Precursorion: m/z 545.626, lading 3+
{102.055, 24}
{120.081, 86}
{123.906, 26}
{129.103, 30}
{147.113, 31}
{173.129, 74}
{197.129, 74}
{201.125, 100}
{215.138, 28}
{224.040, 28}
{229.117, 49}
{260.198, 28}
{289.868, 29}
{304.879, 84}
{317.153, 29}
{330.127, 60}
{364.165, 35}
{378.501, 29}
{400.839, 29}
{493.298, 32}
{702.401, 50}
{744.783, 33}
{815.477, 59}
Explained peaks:
immonium E 102.055
immonium F 120.081
y1-H2O 129.103
y1 147.113
y2 260.198
y6 702.401
y7 815.477
Proposed peptides:
  TANSFGIEIDDVLLK 90%
Formula: C73H119N17O25
Explained intensity: 29%
Backbone bonds with an ion: 4 of 14
Source protein: Uncharacterized protein YtxK (ytxK, P37876)
Species: Bacillus subtilis
Measured neutral mass: 1633.856 Da
Order not shown by the fragments: T1-E8, D10-L13

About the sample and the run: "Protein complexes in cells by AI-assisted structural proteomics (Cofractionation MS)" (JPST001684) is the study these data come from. Sample origin: Bacillus subtilis subsp. subtilis str. 168. Digestion: trypsin. Data acquired on Q Exactive.